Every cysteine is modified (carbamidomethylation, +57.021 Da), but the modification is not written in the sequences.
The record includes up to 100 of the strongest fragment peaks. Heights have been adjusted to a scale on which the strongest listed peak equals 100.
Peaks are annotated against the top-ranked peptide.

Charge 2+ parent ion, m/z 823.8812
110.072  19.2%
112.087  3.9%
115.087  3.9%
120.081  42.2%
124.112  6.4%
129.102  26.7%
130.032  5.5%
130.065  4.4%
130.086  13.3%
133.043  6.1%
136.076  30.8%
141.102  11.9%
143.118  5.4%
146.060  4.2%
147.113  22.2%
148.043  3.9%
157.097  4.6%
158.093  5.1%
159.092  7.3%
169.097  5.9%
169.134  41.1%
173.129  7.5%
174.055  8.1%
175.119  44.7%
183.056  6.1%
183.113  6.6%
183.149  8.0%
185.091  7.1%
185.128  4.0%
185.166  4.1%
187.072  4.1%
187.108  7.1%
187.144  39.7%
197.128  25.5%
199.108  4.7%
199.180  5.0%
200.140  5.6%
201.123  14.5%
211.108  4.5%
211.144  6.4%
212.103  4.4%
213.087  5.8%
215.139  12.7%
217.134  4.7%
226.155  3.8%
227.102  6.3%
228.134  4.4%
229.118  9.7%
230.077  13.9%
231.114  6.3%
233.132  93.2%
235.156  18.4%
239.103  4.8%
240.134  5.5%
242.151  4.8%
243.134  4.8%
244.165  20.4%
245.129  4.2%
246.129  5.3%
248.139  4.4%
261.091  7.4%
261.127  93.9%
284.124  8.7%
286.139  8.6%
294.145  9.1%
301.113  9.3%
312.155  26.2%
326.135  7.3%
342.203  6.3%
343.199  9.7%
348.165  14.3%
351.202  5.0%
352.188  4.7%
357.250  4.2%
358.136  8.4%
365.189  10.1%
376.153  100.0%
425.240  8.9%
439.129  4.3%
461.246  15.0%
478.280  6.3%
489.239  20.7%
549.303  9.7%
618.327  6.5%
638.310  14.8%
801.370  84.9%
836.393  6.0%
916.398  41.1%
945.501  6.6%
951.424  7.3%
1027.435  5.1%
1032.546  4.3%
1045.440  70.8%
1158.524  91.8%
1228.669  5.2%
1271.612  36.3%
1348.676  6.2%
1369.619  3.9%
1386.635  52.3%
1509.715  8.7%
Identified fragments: 175.119 = y1, 365.189 = y2, 478.280 = y3, 638.310 = y4, 801.370 = y5, 916.398 = y6, 1045.440 = y7, 1158.524 = y8, 1271.612 = y9, 1386.635 = y10, 261.127 = b2, 376.153 = b3, 489.239 = b4, 158.093 = y1-NH3, 461.246 = y3-NH3, 1027.435 = y7-H2O, 1369.619 = y10-NH3, 197.128 = b2-CH4SO, 312.155 = b3-CH4SO, 425.240 = b4-CH4SO, 233.132 = a2, 201.123 = internal-LD-CO, 215.139 = internal-LE-CO, 229.118 = internal-LD, 243.134 = internal-LE, 342.203 = internal-LDI, 439.129 = internal-DYC, 112.087 = immonium R-NH3, 133.043 = immonium C(cam), 136.076 = immonium Y, 159.092 = immonium W
Peptide: M(ox)LDILEDYCLW(kyn)R
How sure: 0.90
Modified residues: oxidation on M1 and oxidation to kynurenine on W11
Molecular formula: C72H111N17O23S2
Calculated mass: 1645.7480 Da
Matched intensity: 60%
Bonds covered: 10 of 11
Precursor neutral mass: 1645.748 Da

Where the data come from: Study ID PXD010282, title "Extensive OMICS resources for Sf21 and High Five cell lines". Species in the dataset: Spodoptera frugiperda and Trichoplusia ni. Experimental condition: strain: Sf21; material: cells; extract: tryptic peptides, high pH reversed-phase prefractionated; method: MaxQuant Andromeda peak list, HCD FTMS. Digestion enzyme: trypsin. The software merged each recognised isotope cluster into one peak at charge 1.